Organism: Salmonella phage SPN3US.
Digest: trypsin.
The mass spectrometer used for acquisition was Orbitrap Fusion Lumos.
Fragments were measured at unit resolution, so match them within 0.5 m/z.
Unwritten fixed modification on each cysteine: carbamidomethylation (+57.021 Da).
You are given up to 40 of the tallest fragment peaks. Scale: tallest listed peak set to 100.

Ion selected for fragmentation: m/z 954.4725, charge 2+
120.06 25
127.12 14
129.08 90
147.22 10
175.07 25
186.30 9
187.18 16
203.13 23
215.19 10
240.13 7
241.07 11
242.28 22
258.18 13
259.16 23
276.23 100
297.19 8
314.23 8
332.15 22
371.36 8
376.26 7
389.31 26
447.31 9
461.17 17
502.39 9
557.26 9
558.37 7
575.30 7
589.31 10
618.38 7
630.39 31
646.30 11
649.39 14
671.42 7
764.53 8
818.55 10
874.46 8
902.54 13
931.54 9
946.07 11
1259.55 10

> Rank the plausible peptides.
AMEEQGKQLEDFLIKE (very high)

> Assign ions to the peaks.
y(2) +KE (276.23), y(3) +I (389.31), y(4) +L (502.39), y(5) +F (649.39), y(6) +D (764.53), b(2) +AM (203.13), b(3) +E (332.15), b(4) +E (461.17), b(5) +Q (589.31), b(6) +G (646.30), b(8) +KQ (902.54), b(11) +LED (1259.55), b(11)^2 (630.39), y(2)-H2O (258.18), y(2)-NH3 (259.16), y(3)-H2O (371.36), b(3)-H2O (314.23), a(2) (175.07), a(6) (618.38), a(8) (874.46), imm F (120.06)